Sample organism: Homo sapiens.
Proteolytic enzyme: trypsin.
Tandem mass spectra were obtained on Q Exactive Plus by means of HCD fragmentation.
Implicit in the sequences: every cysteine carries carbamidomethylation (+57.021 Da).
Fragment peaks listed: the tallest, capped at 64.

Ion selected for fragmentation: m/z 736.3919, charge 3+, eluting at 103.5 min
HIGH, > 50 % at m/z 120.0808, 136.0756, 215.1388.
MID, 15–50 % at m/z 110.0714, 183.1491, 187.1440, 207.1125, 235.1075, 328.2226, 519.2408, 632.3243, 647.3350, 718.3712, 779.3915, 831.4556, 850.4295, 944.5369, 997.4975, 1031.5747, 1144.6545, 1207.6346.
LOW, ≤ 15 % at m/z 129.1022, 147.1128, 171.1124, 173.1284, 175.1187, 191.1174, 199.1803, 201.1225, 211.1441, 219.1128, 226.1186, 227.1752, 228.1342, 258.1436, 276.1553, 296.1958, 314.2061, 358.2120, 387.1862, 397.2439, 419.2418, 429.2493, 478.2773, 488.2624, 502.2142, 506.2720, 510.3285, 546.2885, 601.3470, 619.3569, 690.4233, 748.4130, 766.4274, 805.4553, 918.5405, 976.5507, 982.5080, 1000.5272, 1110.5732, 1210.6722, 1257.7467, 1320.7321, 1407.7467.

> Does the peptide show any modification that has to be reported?
Modifications to report: none.

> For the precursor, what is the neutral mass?
That works out to 2206.154 Da: (m/z − 1.00728) × 3.

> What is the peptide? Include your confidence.
YAFPLAHSLPLFAFLNEEK - 99%

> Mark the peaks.
110.07 immonium H, 120.08 immonium F, 129.10 y1-H2O, 136.08 immonium Y, 147.11 y1, 173.13 int(SL-CO), 183.15 int(PL-CO), 191.12 int(AF-CO), 201.12 int(SL), 207.11 a2, 211.14 int(PL), 219.11 int(AF), 228.13 int(LN), 235.11 b2, 258.14 y2-H2O, 276.16 y2, 358.21 int(FPL), 387.19 y3-H2O, 419.24 int(PLAH), 429.25 int(AFPL), 502.21 y4-NH3, 506.27 int(PLAHS), 519.24 y4, 619.36 int(PLAHSL), 632.32 y5, 779.39 y6, 850.43 y7, 982.51 b9-H2O, 997.50 y8, 1000.53 b9, 1110.57 y9, 1207.63 y10, 1407.75 y12

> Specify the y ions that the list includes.
y1, y2, y4, y5, y6, y7, y8, y9, y10 and y12.

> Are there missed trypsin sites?
None were missed.

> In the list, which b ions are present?
b2 and b9.